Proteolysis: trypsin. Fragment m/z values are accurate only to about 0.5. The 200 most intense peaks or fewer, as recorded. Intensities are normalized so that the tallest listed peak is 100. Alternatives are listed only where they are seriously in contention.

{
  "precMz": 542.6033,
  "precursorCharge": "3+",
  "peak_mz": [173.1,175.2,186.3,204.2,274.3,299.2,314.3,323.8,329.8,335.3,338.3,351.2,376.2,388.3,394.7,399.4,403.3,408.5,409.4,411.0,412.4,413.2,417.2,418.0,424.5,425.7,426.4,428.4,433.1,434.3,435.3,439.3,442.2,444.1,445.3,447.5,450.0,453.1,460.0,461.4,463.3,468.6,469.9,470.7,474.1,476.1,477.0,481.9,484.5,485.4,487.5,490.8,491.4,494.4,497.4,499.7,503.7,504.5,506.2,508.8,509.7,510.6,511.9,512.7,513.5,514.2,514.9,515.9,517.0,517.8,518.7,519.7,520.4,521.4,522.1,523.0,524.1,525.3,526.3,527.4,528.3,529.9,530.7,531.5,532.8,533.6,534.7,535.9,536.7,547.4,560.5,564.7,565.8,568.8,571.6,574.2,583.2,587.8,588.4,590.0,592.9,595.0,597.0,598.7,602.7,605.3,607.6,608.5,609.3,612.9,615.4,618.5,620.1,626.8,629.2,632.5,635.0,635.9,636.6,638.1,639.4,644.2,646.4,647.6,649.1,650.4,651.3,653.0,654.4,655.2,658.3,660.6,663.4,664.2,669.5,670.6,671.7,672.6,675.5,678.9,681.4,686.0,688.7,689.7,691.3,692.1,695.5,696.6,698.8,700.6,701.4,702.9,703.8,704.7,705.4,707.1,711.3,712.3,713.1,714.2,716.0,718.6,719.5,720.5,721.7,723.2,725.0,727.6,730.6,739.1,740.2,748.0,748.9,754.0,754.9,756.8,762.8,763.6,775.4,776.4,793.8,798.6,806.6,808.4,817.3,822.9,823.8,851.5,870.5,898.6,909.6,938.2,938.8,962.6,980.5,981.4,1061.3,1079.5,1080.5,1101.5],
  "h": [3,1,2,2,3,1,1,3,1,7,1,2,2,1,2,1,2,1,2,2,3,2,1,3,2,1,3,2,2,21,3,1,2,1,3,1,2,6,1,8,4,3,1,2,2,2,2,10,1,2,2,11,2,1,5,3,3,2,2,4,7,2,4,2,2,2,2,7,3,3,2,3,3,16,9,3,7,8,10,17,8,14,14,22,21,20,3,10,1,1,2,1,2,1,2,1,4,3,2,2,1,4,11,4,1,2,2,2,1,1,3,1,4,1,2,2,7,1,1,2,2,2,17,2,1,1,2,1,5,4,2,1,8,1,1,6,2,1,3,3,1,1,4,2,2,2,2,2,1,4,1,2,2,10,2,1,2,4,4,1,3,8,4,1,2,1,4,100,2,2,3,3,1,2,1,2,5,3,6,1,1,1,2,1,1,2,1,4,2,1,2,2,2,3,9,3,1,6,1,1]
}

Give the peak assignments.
{"204.2": "y2 +GK", "335.3": "y3 +M", "434.3": "y4 +V", "775.4": "y7 +EVI", "727.6": "y12^2+", "173.1": "b2 +TA", "525.3": "b5 +NTH", "851.5": "b7 +YY", "980.5": "b8 +E", "490.8": "b8^2+", "1079.5": "b9 +V", "597.0": "b10^2+ +I", "718.6": "y12-H2O^2+", "481.9": "b8-H2O^2+", "531.5": "b9-H2O^2+", "646.4": "y6 or b11^2+", "435.3": "y4 isotope", "776.4": "y7 isotope", "981.4": "b8 isotope", "1080.5": "b9 isotope"}

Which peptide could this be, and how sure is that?
TANTHYYEVIVMGK (confident, 99%)

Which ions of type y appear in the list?
y2, y3, y4, y7 and y12.

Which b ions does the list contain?
b2, b5, b7, b8, b9 and b10.